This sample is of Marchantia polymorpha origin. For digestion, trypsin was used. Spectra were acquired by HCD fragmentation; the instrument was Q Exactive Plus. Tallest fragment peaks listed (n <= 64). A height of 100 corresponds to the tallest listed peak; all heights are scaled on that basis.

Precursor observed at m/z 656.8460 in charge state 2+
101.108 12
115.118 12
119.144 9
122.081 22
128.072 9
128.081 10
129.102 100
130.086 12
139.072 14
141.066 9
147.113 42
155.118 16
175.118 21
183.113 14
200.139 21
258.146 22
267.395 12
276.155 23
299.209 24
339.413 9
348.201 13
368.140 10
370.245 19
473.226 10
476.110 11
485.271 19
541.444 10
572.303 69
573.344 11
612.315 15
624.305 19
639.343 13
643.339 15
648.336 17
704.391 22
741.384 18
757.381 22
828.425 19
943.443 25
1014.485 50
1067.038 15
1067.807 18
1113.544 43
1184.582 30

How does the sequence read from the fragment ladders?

The precursor ion (m/z 656.8460, charge 2+) has a neutral mass of 1311.677 Da.

y series, read from the C-terminus, beginning at water plus a proton (19.018):
y1 147.113: +128.095 = K
y2 276.155: +129.042 = E
y? 572.303: +296.148 = a stretch that the mass alone does not identify
y? 643.339: +71.036 = A
y? 757.381: +114.042 = N
y? 828.425: +71.044 = A
y? 943.443: +115.018 = D
y? 1014.485: +71.042 = A
y? 1113.544: +99.059 = V
y? 1184.582: +71.038 = A
From the end of the y ladder to the whole peptide (MH+): 128.10 = K

Reading from the N-terminal end, the b series starts at a proton (1.007):
b2 200.139: +199.132 = maybe A + K; order not shown
b3 299.209: +99.070 = V
b4 370.245: +71.036 = A
b5 485.271: +115.026 = D
b? 741.384: +256.113 = tentatively Q + Q

These steps get as far as KAVADANA<gap 296.148>EK, leaving the gaps open.

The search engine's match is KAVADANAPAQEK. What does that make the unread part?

296.148 = PAQ (calculated 296.148)
The whole peptide comes to 1311.678 Da, against 1311.677 measured.

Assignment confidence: 99%
Marked peaks:
101.108  a1
129.102  y1-H2O
130.086  y1-NH3
147.113  y1
183.113  b2-NH3
200.139  b2
258.146  y2-H2O
276.155  y2
299.209  b3
370.245  b4
485.271  b5
572.303  y5
643.339  y6
648.336  prec-NH3 2+
741.384  b8
757.381  y7
828.425  y8
943.443  y9
1014.485  y10
1113.544  y11
1184.582  y12